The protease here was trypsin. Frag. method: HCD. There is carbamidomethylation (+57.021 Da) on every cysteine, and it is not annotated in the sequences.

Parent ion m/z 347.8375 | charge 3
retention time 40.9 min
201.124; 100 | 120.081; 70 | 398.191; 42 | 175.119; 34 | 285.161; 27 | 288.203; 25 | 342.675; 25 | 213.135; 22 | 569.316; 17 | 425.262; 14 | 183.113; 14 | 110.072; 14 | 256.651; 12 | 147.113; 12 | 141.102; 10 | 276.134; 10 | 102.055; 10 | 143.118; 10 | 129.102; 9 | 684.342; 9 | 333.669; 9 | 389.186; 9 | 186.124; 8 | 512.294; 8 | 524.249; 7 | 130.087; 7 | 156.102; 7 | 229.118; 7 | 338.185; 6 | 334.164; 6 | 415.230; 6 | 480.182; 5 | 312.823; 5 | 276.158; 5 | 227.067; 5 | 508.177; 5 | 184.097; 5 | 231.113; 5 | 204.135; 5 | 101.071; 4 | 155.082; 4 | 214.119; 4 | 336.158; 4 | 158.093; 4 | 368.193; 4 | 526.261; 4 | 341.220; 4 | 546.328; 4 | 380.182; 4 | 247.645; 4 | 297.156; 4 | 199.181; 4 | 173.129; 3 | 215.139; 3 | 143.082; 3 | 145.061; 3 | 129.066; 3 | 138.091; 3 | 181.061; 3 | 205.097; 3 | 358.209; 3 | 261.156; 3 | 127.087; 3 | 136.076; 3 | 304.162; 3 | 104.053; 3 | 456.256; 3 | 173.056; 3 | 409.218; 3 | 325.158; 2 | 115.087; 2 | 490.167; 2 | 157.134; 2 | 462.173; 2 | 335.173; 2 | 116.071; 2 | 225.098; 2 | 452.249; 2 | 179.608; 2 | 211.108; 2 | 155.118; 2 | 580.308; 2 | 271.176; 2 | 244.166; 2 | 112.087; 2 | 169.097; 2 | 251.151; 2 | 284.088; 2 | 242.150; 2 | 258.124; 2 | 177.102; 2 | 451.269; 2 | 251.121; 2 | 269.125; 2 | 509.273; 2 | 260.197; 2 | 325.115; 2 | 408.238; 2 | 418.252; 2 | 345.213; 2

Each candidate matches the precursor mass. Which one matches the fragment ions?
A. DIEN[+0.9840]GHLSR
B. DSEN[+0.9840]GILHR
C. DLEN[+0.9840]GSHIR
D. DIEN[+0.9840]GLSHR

The answer is C. Matched ions (b and y): 8 for A, 3 for B, 11 for C and 8 for D.

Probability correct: 99%
Matched peaks: 201.12 is a2, 398.19 is y7-H2O(2+), 175.12 is y1, 285.16 is y5(2+), 288.20 is y2, 342.68 is y6(2+), 213.14 is y3(2+), 569.32 is y5, 425.26 is y3, 110.07 is Imm-H, 256.65 is y4(2+), 102.06 is Imm-E, 684.34 is y6, 333.67 is y6-H2O(2+), 512.29 is y4, 229.12 is b2, 338.19 is internal SHI, 334.16 is y6-NH3(2+), 276.16 is y5-H2O(2+), 158.09 is y1-NH3, 247.65 is y4-H2O(2+), 145.06 is internal GS, 173.06 is internal N[+0.9840]G, 225.10 is internal SH, 211.11 is b2-H2O, 271.18 is y2-NH3, 112.09 is Imm-R-NH3, 251.15 is internal HI, 408.24 is y3-NH3